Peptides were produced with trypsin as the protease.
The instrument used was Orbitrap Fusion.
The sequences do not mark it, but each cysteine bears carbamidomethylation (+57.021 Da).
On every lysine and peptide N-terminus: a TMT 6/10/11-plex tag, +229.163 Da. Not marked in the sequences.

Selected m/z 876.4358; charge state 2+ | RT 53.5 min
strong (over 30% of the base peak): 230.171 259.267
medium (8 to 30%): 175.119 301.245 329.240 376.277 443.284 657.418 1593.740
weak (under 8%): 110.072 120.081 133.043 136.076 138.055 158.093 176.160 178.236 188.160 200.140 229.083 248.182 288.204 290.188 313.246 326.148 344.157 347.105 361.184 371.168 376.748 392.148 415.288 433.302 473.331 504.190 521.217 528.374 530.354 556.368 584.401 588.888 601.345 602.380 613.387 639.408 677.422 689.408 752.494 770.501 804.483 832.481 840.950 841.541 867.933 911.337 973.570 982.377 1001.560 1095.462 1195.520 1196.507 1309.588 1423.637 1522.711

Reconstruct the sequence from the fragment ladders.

The precursor at m/z 876.4358, charge 2+, has a neutral mass of 1750.857 Da.

The y series is read from the C-terminus and starts from water plus a proton (19.018):
y1 175.119: +156.101 = R
y 361.184: +186.065 = a gap, perhaps W, or A + D, or E + G
y 521.217: +160.033 = C(+57.02)
y 911.337: +390.120 = unidentified residues
y 982.377: +71.040 = A
y 1095.462: +113.085 = L/I
y 1196.507: +101.045 = T
y 1309.588: +113.081 = L/I
y 1423.637: +114.049 = N
From: last y ion; to: whole peptide (MH+); difference: 328.23 = V with the terminal +229.16

b-ion ladder, read starting at the N-terminus, from a single proton (1.007):
b1 329.240: +328.233 = V with the terminal +229.16
b2 443.284: +114.044 = N
b3 556.368: +113.084 = L/I
b4 657.418: +101.050 = T
b5 770.501: +113.083 = L/I
b6 841.541: +71.040 = A

These steps get as far as VNLTLA<gap 390.120>C<gap 186.065>R, leaving the gaps open. L stands for leucine or isoleucine, which have the same mass.

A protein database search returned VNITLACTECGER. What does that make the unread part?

390.120 = C(+57.02)TE (calculated 390.121)
186.065 = GE (calculated 186.064)
Calculated mass 1750.854 Da; observed 1750.857 Da.

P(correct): 99%
Ions assigned: y_1 (175.119); y_3 (361.184); y_4 (521.217); y_7 (911.337); y_8 (982.377); y_9 (1095.462); y_10 (1196.507); y_11 (1309.588); y_12 (1423.637); b_1 (329.240); b_2 (443.284); b_3 (556.368); b_4 (657.418); b_5 (770.501); b_6 (841.541); y_1-NH3 (158.093); y_3-NH3 (344.157); y_4-NH3 (504.190); b_4-H2O (639.408); b_5-H2O (752.494); a_1 (301.245); a_2 (415.288); a_3 (528.374); precursor-NH3(2+) (867.933); int. ECG (347.105); imm(C(cam)) (133.043); tag ion (230.171)